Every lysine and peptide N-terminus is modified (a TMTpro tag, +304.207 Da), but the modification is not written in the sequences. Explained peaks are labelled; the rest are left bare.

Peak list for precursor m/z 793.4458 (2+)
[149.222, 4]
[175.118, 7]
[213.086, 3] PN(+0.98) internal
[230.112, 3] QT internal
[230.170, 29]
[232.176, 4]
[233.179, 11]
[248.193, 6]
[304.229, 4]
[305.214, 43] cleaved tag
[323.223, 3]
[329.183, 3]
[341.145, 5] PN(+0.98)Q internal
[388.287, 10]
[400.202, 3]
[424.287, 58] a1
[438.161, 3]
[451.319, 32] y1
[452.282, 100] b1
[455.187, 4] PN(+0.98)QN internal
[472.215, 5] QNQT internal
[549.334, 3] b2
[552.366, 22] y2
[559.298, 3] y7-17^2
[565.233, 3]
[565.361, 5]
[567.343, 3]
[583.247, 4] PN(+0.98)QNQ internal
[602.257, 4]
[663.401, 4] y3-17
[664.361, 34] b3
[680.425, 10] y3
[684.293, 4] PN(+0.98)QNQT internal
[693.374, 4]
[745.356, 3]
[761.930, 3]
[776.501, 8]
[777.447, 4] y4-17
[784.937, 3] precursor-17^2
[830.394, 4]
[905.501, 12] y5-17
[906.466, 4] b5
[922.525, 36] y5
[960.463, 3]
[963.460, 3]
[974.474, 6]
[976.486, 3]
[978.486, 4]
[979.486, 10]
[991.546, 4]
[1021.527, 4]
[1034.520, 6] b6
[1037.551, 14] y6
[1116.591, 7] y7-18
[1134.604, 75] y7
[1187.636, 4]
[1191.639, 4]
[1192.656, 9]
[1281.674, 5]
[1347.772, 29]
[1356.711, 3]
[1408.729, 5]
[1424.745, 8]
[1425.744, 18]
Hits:
* FPN(+0.98)QNQTK: 0.99
PTMs: deamidation on N3; Calculated mass: 1584.8757 Da; Mass error: +0.8 ppm; Matched intensity: 67%; Bonds covered: 6 of 7; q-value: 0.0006

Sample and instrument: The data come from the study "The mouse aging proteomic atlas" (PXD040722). The sample was obtained from Mus musculus. Sample details: strain: C57BL/6J; genotype: wild type; mixed in run: ages 6, 15, 24 and 30 months. Digestion was done with trypsin. Tandem mass spectra were obtained on Orbitrap Fusion Lumos.